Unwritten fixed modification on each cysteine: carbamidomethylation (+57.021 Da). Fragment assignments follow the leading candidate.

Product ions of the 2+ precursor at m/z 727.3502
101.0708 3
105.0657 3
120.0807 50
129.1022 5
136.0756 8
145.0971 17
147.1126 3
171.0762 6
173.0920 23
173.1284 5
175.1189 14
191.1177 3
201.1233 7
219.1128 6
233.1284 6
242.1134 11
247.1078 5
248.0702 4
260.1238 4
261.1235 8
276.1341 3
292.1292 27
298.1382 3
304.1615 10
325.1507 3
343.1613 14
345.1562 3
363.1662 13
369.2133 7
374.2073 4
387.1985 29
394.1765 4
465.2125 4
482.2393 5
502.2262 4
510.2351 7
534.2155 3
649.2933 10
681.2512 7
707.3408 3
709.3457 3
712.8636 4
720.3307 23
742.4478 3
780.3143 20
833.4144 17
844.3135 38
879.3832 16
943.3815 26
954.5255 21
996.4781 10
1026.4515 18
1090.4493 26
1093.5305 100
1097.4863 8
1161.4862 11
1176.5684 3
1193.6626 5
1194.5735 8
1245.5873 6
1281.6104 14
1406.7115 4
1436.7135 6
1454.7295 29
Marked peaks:
120.08,immonium F
136.08,immonium Y
145.10,a2
173.09,b2
175.12,y1
191.12,int. AF-CO
219.11,int. AF
233.13,int. PY-CO
242.11,b3-H2O
260.12,b3
261.12,int. PY
343.16,b4-H2O
374.21,int. PYL
387.20,y3
502.23,y4
649.29,y5
707.34,int. PYLAFD
720.33,y6
833.41,y7
996.48,y8
1093.53,y9
1176.57,y10-H2O
1194.57,y10
1281.61,y11
Potential peptides:
#1 TASTPYLAFDPDR | 99%
Precursor error: -1.8 ppm
Share of listed intensity explained: 50%
Order not shown by the fragments: T1-A2, P11-D12

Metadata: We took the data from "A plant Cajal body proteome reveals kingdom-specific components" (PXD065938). The material is from Nicotiana benthamiana. The sample: material: leaf nuclear fractions and isolated Cajal bodies; extract: fluorescence-activated sorted nuclei and particles, crosslink reversed; method: label-free, Orbitrap Exploris 480, top20 HCD; pooled peak list. Protein cleavage by trypsin. Multiply charged fragments may be listed at their singly charged m/z, since the data were charge-deconvoluted.